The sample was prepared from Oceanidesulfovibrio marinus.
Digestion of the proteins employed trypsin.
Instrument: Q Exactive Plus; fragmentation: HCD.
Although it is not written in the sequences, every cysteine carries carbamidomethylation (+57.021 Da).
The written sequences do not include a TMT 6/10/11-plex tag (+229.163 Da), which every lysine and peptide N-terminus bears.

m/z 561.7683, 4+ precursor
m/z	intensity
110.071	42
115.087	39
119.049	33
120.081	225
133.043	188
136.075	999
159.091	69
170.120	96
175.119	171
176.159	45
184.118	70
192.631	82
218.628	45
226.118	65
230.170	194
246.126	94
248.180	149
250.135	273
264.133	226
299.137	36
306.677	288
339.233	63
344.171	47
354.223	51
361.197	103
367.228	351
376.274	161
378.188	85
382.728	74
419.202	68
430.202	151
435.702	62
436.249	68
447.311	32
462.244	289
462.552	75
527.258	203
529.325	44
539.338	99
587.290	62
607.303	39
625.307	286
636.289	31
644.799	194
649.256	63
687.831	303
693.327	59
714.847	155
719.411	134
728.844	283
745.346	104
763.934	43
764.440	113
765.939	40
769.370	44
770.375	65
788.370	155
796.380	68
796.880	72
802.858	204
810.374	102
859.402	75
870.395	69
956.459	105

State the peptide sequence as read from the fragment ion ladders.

Since the precursor at m/z 561.7683 has charge 4+, its neutral mass is 2243.044 Da.

y series (read from the C-terminus; start 19.018, water plus a proton):
y1 175.119: +156.101 = R
y2 361.197: +186.078 = W
y3 462.244: +101.047 = T
y4 625.307: +163.063 = Y
y5 788.370: +163.063 = Y
y6 859.402: +71.032 = A
y7 956.459: +97.057 = P
From: last y ion; to: whole peptide (MH+); difference: 1287.59 = a gap, left open

b ions in order from the N-terminus, measured from a proton (1.007):
b1 367.228: +366.221 = H with the terminal +229.16
b2 527.258: +160.030 = C(+57.02)
b? 870.395: +343.137 = a gap, left open

Between the cleavages of b 870.395 and y 956.459, by the precursor mass: 418.20 = a gap, left open

Result: HC(343.137 Da)(418.20 Da)PAYYTWR, incomplete where a mass is shown.

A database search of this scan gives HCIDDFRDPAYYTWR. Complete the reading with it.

IDD accounts for the 343.137 gap (calc. 343.138).
FRD accounts for the 418.20 gap (calc. 418.196).
Its calculated mass is 2243.042 Da, and the precursor gives 2243.044.

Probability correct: 0.99
Explained peaks:
ion	m/z
imm Y	136.075
b1	367.228
y10^2	687.831
y3	462.244
y4	625.307
b10^2	728.844
b2^2	264.133
imm F	120.081
y12^2	802.858
b2	527.258
b8^2	644.799
intact tag	230.170
imm C(cam)	133.043
y1	175.119
y5	788.370
y13^4	430.202
y7	956.459
y11^2	745.346
y2	361.197
b11^2	810.374
b4^2	378.188
b9^3	462.552
y6	859.402
b1^2	184.118
b5	870.395
imm W	159.091
int DFR	419.202
a1	339.233
b5^2	435.702
b7^2	587.290
b9^2	693.327
y2-NH3	344.171
imm H	110.071
y4-H2O	607.303
b8-NH3^2	636.289